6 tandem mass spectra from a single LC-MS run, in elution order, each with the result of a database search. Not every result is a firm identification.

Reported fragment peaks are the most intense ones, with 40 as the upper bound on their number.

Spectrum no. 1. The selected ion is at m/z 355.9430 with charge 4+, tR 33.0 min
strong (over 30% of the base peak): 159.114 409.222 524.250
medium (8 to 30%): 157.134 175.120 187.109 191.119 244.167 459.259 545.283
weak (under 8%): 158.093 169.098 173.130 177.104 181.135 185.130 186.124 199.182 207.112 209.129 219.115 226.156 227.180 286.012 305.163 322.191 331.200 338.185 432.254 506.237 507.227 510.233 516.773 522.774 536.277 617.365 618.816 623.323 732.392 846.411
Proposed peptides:
* LAFGDGKDK[+57.0215]TSPK (moderate, 75%)
* something unlisted (very weak, 25%)
Annotation:
244.167  y2
331.200  y3
617.365  y5
732.392  y6
459.259  y8++
516.773  y9++
545.283  y10++
618.816  y11++
185.130  b2
226.156  y2-H2O
536.277  y10-H2O++
157.134  a2

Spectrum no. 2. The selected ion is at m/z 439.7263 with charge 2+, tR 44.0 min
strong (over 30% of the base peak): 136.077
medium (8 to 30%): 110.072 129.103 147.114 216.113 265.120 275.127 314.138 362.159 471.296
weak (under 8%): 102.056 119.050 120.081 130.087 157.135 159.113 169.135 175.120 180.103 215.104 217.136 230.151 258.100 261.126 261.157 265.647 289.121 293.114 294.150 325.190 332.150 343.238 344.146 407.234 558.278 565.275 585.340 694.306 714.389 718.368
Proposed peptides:
* YENPLNK via the M+1 peak (very strong, 99%)
Intensity explained: 53% | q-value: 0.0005
Annotation:
147.114  y1
261.157  y2
471.296  y4
585.340  y5
714.389  y6
293.114  b2
129.103  y1-H2O
130.087  y1-NH3
265.120  a2
325.190  int NPL
102.056  immonium E
136.077  immonium Y

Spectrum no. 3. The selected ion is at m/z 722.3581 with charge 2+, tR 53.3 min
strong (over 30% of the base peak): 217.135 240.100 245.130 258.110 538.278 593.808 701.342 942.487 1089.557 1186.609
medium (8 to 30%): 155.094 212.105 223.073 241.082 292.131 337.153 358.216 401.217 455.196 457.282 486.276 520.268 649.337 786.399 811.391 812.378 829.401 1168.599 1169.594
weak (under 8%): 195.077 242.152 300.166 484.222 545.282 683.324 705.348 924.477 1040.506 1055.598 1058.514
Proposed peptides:
* EQPFLQYHTH[+15.9949]K (moderate, 75%)
* something unlisted (very weak, 25%)
Annotation:
300.166  y2
401.217  y3
538.278  y4
701.342  y5
829.401  y6
942.487  y7
1089.557  y8
545.282  y8++
1186.609  y9
593.808  y9++
258.110  b2
520.268  y4-H2O
683.324  y5-H2O
811.391  y6-H2O
812.378  y6-NH3
924.477  y7-H2O
1168.599  y9-H2O
240.100  b2-H2O
241.082  b2-NH3
337.153  b3-H2O
484.222  b4-H2O
217.135  int PF-CO
242.152  int LQ
245.130  int PF
292.131  int QY
358.216  int PFL
486.276  int QPFL
649.337  int PFLQY
786.399  int PFLQYH
1169.594  y9-H2O 13C

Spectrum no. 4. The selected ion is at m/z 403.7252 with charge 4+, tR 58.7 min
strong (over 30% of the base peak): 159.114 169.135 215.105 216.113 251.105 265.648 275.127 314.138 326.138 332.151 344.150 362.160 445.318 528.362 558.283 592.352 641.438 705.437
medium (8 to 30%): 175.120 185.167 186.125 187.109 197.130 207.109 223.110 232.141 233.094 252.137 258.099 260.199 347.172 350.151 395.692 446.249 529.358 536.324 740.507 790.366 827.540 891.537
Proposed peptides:
* HHSPVYSVIM[+15.9949]K[+57.0215]LK (weak, 55%)
* HHSPVYSVIM[+15.9949]KLK[+57.0215] (very weak, 15%)
* something unlisted (very weak, 30%)
Too few site-determining ions to place the modification firmly.
Annotation (first sequence):
260.199  y2
445.318  y3
592.352  y4
705.437  y5
891.537  y7
275.127  b2
362.160  b3
558.283  b5
641.438  y5-CH4SO
740.507  y6-CH4SO
827.540  y7-CH4SO
344.150  b3-H2O
790.366  b7-H2O
395.692  b7-H2O++
446.249  int IM[+15.9949]K[+57.0215]

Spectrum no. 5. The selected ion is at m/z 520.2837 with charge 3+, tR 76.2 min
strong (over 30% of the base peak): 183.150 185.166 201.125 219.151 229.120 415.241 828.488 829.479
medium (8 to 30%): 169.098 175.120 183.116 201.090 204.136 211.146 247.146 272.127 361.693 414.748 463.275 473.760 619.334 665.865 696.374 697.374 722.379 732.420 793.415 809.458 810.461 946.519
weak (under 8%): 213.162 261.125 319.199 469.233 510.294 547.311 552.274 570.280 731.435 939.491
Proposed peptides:
* DLAEAIHSYVQK[+57.0215]K (very weak, 25%)
* DLAEAIHSYVQKK[+57.0215] (very weak, 15%)
* something unlisted (weak, 60%)
Too few site-determining ions to place the modification firmly.
Annotation (first sequence):
809.458  y6
946.519  y7
473.760  y7++
665.865  y11++
229.120  b2
201.125  a2
272.127  int AEA

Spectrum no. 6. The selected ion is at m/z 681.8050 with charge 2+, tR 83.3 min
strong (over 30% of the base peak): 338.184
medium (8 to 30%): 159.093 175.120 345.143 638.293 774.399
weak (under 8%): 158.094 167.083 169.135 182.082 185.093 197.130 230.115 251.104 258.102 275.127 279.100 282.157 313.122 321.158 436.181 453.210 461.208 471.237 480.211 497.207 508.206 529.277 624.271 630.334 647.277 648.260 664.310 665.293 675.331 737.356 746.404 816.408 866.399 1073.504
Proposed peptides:
* HHWYLEPSMY (strong, 90%)
Intensity explained: 13% | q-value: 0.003
Annotation:
182.082  y1
313.122  y2
497.207  y4
275.127  b2
461.208  b3
624.271  b4
737.356  b5
866.399  b6
159.093  immonium W

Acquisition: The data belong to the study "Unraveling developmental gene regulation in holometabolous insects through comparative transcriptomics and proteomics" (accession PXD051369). Organism(s): Bombyx mori. Experimental condition: material: whole animal; time: egg, freshly laid (white); stage: egg. Peptides were produced with trypsin as the protease. Setup: Orbitrap Exploris 480, HCD.